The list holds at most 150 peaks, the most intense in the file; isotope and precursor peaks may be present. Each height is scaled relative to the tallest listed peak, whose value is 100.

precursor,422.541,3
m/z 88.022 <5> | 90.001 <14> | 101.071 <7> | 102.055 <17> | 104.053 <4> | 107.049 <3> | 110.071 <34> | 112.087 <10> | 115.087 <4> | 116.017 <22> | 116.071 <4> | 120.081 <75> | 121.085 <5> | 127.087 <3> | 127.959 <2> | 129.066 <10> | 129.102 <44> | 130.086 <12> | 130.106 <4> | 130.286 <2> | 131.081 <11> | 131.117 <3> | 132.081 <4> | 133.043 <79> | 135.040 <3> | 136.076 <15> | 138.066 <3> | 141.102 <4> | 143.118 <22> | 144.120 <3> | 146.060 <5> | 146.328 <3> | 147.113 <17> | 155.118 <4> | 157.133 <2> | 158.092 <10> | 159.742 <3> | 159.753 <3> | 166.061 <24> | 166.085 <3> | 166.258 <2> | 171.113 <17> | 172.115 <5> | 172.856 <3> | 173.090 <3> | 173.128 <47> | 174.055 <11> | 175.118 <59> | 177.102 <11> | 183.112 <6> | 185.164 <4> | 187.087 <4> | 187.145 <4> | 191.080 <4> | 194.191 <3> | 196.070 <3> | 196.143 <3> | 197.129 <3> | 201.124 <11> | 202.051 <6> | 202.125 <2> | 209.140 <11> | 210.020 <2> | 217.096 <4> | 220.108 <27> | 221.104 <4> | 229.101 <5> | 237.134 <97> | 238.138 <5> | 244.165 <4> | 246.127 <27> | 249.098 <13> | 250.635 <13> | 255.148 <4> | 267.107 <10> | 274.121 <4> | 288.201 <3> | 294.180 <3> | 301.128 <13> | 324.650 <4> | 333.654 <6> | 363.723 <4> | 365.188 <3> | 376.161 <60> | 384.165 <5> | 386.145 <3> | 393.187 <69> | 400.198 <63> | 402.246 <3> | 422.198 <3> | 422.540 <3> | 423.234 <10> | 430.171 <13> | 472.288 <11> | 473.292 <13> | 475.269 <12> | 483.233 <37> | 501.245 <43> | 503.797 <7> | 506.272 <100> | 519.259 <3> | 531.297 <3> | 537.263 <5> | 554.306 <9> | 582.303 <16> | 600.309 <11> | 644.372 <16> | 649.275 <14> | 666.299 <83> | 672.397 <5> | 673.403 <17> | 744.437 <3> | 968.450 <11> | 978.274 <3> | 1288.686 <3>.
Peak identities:
y3	506.272
b2	237.134
y4	666.299
immonium C(cam)	133.043
y2	393.187
b3	400.198
y2-17	376.161
y1	175.118
TV-28 internal	173.128
b4	501.245
b4-18	483.233
immonium H	110.071
C[+57.0215]I-28 internal	246.127
b5-18	582.303
immonium Y	136.076
y4-17	649.275
HY internal	301.128
TV internal	201.124
a2	209.140
b5	600.309
y1-17	158.092
immonium R-17	112.087
TV-18 internal	183.112
y4^2	333.654
b2 iso1	238.138
C[+57.0215]I internal	274.121
precursor^3	422.540
TV internal iso1	202.125
Best candidate: VHYTVC[+57.0215]IW[+31.9898]R
Posterior probability: 0.90
Modifications: carbamidomethylation on C6 and dioxidation on W8
Chemical formula: C57H84N16O15S
Calculated monoisotopic mass: 1264.6023 Da
Explained intensity: 57%
Observed mass: 1264.601 Da
Residues the ladder does not order: V1-H2

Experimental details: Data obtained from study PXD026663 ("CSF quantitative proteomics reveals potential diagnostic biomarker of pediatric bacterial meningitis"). In terms of species, the sample is from Homo sapiens. The sample: material: cerebrospinal fluid. Proteins were subjected to digestion with trypsin. Data acquired on Q Exactive. Where isotope peaks gave a fragment's charge, it was converted to its singly charged m/z.